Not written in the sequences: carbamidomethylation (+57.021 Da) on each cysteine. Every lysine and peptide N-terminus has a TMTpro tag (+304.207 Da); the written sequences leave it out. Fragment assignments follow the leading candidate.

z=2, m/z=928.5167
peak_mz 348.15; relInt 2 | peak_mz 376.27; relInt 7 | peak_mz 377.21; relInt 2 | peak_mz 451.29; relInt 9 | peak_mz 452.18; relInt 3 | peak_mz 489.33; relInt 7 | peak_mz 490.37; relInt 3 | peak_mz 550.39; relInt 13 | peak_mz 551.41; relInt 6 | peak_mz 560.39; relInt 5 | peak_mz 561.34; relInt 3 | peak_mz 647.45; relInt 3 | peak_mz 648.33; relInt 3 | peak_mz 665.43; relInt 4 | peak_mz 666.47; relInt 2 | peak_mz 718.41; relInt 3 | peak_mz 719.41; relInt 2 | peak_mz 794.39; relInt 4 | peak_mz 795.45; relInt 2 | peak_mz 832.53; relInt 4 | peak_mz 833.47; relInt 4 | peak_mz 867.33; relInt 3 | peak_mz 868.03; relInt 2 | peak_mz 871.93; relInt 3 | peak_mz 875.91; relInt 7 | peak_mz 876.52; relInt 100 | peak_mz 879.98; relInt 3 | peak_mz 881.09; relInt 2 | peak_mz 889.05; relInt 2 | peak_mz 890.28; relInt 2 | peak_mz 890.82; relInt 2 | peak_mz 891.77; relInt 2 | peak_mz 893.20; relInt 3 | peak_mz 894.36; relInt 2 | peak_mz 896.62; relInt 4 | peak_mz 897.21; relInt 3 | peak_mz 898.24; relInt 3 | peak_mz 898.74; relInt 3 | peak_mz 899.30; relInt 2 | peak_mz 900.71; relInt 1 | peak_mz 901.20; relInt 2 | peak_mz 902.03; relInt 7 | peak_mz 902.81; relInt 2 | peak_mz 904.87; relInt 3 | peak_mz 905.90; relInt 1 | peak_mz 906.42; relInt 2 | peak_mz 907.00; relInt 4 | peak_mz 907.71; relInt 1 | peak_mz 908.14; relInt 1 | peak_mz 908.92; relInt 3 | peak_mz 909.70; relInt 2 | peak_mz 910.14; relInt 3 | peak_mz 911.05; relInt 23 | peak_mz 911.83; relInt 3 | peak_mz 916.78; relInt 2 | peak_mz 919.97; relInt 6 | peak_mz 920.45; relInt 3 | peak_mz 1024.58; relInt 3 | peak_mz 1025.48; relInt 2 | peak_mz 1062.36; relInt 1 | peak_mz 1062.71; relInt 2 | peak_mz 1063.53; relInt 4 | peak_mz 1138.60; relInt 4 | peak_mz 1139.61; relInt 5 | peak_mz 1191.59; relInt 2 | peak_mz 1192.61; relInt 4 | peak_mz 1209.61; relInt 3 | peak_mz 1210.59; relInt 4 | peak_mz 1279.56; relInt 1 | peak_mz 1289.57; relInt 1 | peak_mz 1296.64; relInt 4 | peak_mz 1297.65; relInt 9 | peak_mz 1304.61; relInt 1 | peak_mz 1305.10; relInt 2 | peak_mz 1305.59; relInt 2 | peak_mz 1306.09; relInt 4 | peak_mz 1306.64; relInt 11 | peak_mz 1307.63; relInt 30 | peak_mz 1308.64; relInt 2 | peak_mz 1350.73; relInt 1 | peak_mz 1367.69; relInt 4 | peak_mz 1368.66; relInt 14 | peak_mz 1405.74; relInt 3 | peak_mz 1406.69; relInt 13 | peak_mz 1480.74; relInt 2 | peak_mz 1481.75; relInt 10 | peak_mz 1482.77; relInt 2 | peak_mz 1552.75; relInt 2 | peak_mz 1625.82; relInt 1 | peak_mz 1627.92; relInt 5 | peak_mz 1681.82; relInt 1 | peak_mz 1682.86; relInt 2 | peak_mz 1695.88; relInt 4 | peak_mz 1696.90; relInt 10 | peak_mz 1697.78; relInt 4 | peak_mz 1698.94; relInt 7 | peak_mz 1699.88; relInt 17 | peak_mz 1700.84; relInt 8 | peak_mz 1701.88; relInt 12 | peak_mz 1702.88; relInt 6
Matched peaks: 451.29 (y1), 550.39 (y2), 665.43 (y3), 794.39 (y4), 1024.58 (y6), 1138.60 (y7), 1209.61 (y8), 1296.64 (y9), 1367.69 (y10), 1480.74 (y11), 376.27 (b1), 489.33 (b2), 560.39 (b3), 718.41 (b5), 832.53 (b6), 1306.64 (b10), 1405.74 (b11), 1192.61 (y8-NH3), 377.21 (b1 M+1), 452.18 (y1 M+1), 490.37 (b2 M+1), 551.41 (y2 M+1), 795.45 (y4 M+1), 1025.48 (y6 M+1)
Match: AIASANTEEDVK
Assignment confidence: 0.99
Close rivals: none
PTMs: only the fixed ones
Theoretical neutral mass: 1855.0184 Da
Bond coverage: 10 of 11
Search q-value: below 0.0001
From protein: Transcription-repair-coupling factor (mfd, A0A291QA05)
Position in protein: 1055-1066
Taxon: Streptomyces formicae
Neutral mass: 1855.019 Da
Order not fixed by the main ion series: T7-E8

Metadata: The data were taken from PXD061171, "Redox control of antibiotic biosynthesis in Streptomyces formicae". The specimen is from Streptomyces formicae. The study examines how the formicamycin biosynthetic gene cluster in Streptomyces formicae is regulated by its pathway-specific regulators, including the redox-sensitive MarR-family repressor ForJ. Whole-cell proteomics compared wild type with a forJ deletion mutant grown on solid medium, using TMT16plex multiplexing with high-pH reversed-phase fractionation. Sample details: material: whole-cell biomass; medium: SFM agar; time: 5 days growth. Peptides were produced with trypsin as the protease. The mass spectrometer used was Orbitrap Eclipse, with CID as the fragmentation method. Fragments were measured at unit resolution, so match them within 0.5 m/z.